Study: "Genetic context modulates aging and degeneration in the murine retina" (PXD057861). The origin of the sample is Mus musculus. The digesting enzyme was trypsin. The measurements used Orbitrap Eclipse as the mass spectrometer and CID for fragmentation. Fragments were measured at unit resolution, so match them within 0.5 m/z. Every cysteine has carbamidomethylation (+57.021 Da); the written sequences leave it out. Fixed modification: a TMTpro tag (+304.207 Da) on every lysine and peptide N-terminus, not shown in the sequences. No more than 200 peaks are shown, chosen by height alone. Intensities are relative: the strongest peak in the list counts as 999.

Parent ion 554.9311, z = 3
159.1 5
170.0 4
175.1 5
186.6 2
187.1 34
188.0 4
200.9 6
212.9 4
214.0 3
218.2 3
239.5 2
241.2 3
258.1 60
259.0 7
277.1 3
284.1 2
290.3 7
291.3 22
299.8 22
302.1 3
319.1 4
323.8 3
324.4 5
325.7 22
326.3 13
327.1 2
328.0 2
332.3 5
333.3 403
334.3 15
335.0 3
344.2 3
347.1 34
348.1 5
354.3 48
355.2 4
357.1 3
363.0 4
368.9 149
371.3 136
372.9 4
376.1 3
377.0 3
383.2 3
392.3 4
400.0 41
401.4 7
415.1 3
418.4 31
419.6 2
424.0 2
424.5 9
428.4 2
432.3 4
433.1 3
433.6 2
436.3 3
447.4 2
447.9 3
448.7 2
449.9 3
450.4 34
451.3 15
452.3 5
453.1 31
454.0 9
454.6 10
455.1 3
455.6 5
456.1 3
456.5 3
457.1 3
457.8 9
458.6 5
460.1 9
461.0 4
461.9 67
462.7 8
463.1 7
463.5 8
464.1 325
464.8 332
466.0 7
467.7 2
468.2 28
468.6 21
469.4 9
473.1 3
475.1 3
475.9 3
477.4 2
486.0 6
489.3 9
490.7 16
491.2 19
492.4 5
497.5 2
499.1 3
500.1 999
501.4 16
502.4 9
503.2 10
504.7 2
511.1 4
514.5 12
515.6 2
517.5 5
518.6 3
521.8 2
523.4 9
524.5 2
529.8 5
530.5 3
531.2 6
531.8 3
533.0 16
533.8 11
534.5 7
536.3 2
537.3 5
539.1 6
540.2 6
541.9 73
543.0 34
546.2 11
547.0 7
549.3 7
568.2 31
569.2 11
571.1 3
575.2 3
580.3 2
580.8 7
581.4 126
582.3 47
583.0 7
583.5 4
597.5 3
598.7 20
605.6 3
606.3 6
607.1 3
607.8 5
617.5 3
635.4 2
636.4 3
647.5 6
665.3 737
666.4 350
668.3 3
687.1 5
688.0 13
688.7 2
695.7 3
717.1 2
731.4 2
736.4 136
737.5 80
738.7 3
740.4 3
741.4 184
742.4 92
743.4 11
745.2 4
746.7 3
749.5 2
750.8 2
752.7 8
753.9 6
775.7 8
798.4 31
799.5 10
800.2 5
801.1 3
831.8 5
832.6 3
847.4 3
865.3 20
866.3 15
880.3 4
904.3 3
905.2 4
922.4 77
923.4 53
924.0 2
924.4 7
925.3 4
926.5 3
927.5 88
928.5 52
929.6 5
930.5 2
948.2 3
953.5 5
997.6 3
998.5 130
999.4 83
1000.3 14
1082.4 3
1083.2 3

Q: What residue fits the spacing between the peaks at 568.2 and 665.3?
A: The match is proline (P): gap 97.1, residue mass 97.1.

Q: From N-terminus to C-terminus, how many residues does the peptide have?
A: A total of 11 residues.

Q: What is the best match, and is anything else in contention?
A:
1) YICGEAPDYDR: 99%

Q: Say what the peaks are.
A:
568.2: y4
665.3: y5
333.3: y5++
736.4: y6
368.9: y6++
865.3: y7
922.4: y8
461.9: y8++
541.9: y9++
468.2: b1
581.4: b2
741.4: b3
371.3: b3++
798.4: b4
927.5: b5
464.1: b5++
998.5: b6
500.1: b6++
569.2: y4 13C
582.3: b2 13C
666.4: y5 13C
737.5: y6 13C
742.4: b3 13C
799.5: b4 13C
866.3: y7 13C
923.4: y8 13C
928.5: b5 13C
999.4: b6 13C

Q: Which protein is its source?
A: Glutathione S-transferase Mu 5 (Gstm5, P48774), residues 36 to 46.

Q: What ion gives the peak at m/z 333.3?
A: The peak at m/z 333.3 comes from y5++, that is, the last 5 residues (PDYDR), charge 2+.

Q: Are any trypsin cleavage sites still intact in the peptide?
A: Missed cleavages: none.

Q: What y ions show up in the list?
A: y4, y5, y6, y7, y8 and y9.